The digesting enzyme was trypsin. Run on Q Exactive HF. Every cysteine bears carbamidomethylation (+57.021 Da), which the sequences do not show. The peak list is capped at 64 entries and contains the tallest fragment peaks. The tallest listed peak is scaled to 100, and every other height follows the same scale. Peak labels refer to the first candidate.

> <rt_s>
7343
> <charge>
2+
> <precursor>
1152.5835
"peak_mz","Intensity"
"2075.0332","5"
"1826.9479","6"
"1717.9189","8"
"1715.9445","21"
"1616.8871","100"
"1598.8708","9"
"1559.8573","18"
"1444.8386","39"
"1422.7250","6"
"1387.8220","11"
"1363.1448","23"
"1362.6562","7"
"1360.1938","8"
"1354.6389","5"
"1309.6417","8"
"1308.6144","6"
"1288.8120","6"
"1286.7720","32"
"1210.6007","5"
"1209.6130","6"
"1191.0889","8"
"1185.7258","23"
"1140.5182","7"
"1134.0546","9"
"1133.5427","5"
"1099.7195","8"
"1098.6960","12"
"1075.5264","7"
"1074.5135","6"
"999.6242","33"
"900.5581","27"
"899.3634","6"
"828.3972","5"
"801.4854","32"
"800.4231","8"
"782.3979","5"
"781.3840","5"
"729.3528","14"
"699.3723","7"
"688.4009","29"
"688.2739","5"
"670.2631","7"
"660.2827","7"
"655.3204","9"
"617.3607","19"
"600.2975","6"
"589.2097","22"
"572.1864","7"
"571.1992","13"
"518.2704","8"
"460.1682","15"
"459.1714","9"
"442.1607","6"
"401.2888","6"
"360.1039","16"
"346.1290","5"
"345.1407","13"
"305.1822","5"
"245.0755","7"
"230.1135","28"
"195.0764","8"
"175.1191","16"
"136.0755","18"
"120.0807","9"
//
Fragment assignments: 175.1191 -> y1 +R | 401.2888 -> y3 +LL | 617.3607 -> y5 +SE | 688.4009 -> y6 +A | 801.4854 -> y7 +L | 900.5581 -> y8 +V | 999.6242 -> y9 +V | 1098.6960 -> y10 +V | 1185.7258 -> y11 +S | 1286.7720 -> y12 +T | 1387.8220 -> y13 +T | 1444.8386 -> y14 +G | 1559.8573 -> y15 +D | 1616.8871 -> y16 +G | 1715.9445 -> y17 +V | 2075.0332 -> y20 +DDE | 230.1135 -> b2 +TQ | 345.1407 -> b3 +D | 460.1682 -> b4 +D | 589.2097 -> b5 +E | 688.2739 -> b6 +V | 1598.8708 -> y16-H2O | 800.4231 -> y16-NH3++ | 442.1607 -> b4-H2O | 571.1992 -> b5-H2O | 572.1864 -> b5-NH3 | 670.2631 -> b6-H2O | 660.2827 -> a6 | 245.0755 -> internal DE | 360.1039 -> internal DDE | 459.1714 -> internal DDEV
Match: TQDDEVGDGTTSVVVLASELLR
Est. probability: 0.99
Precursor mass error: +1.4 ppm | Backbone bonds with an ion: 18 of 21 | Order taken from the database: T1-Q2, S18-E19